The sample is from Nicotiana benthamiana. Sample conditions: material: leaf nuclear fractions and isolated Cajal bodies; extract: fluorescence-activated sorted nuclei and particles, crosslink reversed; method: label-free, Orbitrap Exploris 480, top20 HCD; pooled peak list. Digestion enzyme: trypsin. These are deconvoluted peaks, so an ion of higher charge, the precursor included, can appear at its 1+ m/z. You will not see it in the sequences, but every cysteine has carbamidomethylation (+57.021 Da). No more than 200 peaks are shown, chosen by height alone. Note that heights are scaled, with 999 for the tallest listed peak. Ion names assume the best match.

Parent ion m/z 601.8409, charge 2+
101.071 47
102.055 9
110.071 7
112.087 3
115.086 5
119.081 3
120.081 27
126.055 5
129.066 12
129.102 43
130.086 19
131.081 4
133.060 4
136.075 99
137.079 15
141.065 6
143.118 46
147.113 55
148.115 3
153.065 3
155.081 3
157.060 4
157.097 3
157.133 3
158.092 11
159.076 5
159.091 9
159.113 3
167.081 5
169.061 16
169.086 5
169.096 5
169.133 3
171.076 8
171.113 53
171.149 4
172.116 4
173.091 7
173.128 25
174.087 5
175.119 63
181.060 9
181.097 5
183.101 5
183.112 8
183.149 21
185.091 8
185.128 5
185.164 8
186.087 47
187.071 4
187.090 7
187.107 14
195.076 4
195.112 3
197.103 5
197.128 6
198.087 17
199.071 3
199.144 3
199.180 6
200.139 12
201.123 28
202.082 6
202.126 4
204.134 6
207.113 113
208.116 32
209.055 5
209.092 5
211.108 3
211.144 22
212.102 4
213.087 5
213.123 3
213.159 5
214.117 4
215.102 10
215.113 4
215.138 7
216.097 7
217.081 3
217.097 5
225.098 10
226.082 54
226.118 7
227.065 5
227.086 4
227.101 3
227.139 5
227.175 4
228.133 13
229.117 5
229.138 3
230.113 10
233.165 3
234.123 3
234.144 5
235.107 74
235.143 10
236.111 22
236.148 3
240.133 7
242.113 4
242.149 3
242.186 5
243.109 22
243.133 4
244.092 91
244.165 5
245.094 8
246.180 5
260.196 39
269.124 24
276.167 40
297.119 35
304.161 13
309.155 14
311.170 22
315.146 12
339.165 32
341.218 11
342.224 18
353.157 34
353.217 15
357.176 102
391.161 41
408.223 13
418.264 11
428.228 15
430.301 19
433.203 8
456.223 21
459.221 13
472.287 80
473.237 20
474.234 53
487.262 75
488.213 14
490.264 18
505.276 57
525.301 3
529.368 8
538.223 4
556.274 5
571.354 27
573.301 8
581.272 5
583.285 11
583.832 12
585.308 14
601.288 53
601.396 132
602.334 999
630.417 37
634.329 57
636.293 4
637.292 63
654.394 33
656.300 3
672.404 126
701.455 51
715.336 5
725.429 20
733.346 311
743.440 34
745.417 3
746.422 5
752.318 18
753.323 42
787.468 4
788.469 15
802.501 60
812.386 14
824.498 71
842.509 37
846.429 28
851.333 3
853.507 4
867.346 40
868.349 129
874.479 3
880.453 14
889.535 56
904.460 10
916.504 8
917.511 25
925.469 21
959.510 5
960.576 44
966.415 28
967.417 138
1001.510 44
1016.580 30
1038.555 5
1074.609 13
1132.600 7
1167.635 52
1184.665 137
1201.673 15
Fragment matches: 101.071 [a1]; 129.102 [y1-H2O]; 130.086 [y1-NH3]; 147.113 [y1]; 148.115 [y1+i]; 215.113 [a2]; 225.098 [b2-H2O]; 226.082 [b2-NH3]; 227.086 [b2-NH3+i]; 242.186 [y2-H2O]; 243.109 [b2]; 260.196 [y2]; 297.119 [b3-NH3]; 342.224 [y7-H2O^2]; 430.301 [y4]; 529.368 [y5]; 630.417 [y6]; 656.300 [b7-H2O]; 701.455 [y7]; 802.501 [y8]; 812.386 [b9-H2O]; 889.535 [y9]; 925.469 [b10-H2O]; 960.576 [y10]; 1038.555 [b11-H2O]; 1074.609 [y11]
Candidates:
- QNASTATVGIIK, near certain
Molecular formula: C51H91N15O18
Monoisotopic mass: 1201.6667 Da
Measured neutral mass: 1201.667 Da
Cleavage: one end was not made by the enzyme